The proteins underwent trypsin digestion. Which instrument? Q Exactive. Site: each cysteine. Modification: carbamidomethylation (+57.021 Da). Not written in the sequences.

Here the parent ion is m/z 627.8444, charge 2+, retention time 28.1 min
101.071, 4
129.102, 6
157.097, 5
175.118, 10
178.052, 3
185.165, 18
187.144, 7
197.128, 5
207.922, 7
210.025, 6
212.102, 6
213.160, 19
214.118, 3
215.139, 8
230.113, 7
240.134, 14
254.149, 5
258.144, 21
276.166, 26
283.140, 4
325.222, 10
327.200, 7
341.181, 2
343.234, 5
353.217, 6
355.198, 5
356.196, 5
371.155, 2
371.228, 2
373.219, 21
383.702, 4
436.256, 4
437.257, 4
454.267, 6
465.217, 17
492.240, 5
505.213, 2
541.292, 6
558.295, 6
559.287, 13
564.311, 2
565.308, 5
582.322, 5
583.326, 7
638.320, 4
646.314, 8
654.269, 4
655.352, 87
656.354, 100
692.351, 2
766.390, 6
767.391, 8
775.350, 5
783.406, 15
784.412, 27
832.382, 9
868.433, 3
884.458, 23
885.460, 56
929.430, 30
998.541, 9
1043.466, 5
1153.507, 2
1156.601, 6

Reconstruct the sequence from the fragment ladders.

Neutral mass 1253.674 Da (precursor m/z 627.8444, 2+).

From the C-terminus, the y series, with water plus one proton (19.018) as its origin:
y1 175.118: +156.100 = R
y2 276.166: +101.048 = T
y3 373.219: +97.053 = P
y5 558.295: +185.076 = perhaps A + N, or G + Q (order unknown)
y6 655.352: +97.057 = P
y7 783.406: +128.054 = Q
y8 884.458: +101.052 = T
Gap from the last y ion to MH+: 370.22 = a gap, left open

The b series is read from the N-terminus and starts from a proton (1.007):
b 157.097: +156.090 = perhaps R, or G + V (order unknown)
b 258.144: +101.047 = T
b 371.228: +113.084 = L/I

Reading, N- to C-terminus: <gap 156.090>TLTQP<gap 185.076>PTR (unresolved stretches are given as masses). Each L may be isoleucine.

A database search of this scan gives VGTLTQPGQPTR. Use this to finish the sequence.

156.090 Da is VG, whose residues add up to 156.090.
185.076 Da is GQ, whose residues add up to 185.080.
Its calculated mass is 1253.673 Da, and the precursor gives 1253.674.

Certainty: very high, 99%
Fragment annotation: {"Q immonium": 101.071, "a2": 129.102, "b2": 157.097, "y1": 175.118, "b3-18": 240.134, "b3": 258.144, "y2": 276.166, "int QPG": 283.140, "a4": 343.234, "b4-18": 353.217, "y3-17": 356.196, "b4": 371.228, "y3": 373.219, "b5-18": 454.267, "y5": 558.295, "b6-18": 582.322, "y6-17": 638.320, "y6": 655.352, "y7-17": 766.390, "y7": 783.406, "y8": 884.458}
Probably mixed in: LVNPGESPADTR/2 at m/z 628.32, with b2 213.160, b3 327.200, y6 646.314, y8 832.382, y9 929.430, y10 1043.466